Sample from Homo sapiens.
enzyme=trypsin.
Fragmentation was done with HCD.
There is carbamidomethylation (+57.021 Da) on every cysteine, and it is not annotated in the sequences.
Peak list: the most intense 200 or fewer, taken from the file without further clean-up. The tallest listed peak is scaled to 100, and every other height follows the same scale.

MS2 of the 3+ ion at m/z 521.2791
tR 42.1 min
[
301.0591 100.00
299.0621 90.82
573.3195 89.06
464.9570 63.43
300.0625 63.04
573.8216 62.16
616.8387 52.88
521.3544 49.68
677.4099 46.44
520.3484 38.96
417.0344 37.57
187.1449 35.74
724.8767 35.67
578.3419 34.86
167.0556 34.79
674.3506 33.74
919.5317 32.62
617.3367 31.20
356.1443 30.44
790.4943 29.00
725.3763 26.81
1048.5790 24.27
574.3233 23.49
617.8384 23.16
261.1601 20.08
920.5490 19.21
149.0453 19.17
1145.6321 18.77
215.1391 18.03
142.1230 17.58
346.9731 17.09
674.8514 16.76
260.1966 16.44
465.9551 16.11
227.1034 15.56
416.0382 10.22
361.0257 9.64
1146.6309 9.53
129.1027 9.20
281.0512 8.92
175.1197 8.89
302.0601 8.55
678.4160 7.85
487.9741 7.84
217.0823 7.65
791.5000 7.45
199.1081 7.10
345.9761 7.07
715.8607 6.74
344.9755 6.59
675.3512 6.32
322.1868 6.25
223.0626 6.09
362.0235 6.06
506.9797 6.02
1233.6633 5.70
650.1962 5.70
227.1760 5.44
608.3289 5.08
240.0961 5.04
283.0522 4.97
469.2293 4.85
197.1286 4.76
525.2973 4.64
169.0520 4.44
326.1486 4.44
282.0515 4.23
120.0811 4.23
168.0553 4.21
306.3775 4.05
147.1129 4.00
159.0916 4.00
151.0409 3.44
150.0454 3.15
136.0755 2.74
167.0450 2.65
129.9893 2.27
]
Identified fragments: 175.1197 -> y1 +R; 322.1868 -> y2 +F; 578.3419 -> y4 +QK; 677.4099 -> y5 +V; 790.4943 -> y6 +I; 919.5317 -> y7 +E; 1048.5790 -> y8 +E; 1145.6321 -> y9 +P; 573.3195 -> y9^2; 616.8387 -> y10^2 +S; 674.3506 -> y11^2 +D; 724.8767 -> y12^2 +T; 215.1391 -> b2 +IT; 608.3289 -> y10-NH3^2; 715.8607 -> y12-H2O^2; 197.1286 -> b2-H2O; 187.1449 -> a2; 199.1081 -> internal-PE-CO; 217.0823 -> internal-TD; 227.1034 -> internal-PE; 356.1443 -> internal-PEE; 469.2293 -> internal-PEEI; 120.0811 -> imm(F); 573.8216 -> y9^2 isotope; 574.3233 -> y9^2 2nd isotope; 617.3367 -> y10^2 isotope; 617.8384 -> y10^2 2nd isotope; 674.8514 -> y11^2 isotope; 675.3512 -> y11^2 2nd isotope; 678.4160 -> y5 isotope; 725.3763 -> y12^2 isotope; 791.5000 -> y6 isotope; 1146.6309 -> y9 isotope
Top hit: ITDSPEEIVQKFR (99%)
Modifications: none | Calculated mass: 1560.8148 Da | Precursor error: +0.4 ppm | Backbone bonds with an ion: 11 of 12 | From protein: Tryptophan--tRNA ligase, mitochondrial (WARS2, Q9UGM6) | Location: 240-252